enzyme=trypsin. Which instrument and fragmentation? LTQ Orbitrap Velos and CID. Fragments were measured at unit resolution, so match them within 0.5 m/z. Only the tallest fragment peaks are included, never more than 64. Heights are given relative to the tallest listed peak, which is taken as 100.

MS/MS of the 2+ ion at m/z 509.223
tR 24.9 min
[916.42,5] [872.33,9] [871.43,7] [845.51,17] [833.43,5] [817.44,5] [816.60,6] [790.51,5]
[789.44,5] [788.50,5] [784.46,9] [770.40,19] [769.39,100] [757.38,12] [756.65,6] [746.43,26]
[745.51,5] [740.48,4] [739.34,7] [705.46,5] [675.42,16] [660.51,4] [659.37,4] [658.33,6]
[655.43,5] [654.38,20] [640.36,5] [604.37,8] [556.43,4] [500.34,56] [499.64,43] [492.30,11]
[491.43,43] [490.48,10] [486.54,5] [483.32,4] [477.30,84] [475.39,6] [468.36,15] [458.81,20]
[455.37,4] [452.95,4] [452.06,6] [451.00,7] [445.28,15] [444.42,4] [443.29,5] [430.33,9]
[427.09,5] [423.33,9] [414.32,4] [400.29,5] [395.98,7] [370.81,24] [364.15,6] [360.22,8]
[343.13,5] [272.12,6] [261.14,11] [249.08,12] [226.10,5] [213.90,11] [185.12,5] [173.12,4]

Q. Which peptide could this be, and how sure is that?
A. {"TM(+15.99)DFM(+15.99)VNK": "99%"}

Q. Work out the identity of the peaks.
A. b2 (249.08); y2 (261.14); y3-NH3 (343.13); y3 (360.22); b3 (364.15); y7^2 (458.81); p-H2O^2 (500.34); y5 (654.38); y5 M+1 (655.43); b5 (658.33); b6-H2O (739.34); b6-H2O M+1 (740.48); b6 (757.38); y6 (769.39); y6 M+1 (770.40); b7 (871.43); y7 (916.42)

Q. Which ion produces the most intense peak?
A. For m/z 769.39, the assignment is y6: the last 6 residues (DFMVNK), charge 1+.

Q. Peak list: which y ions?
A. y2, y3, y5, y6 and y7.

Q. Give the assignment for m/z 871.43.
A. Ion: b7. m/z: 871.43. Corresponds to the first 7 residues (TMDFMVN), charge 1+.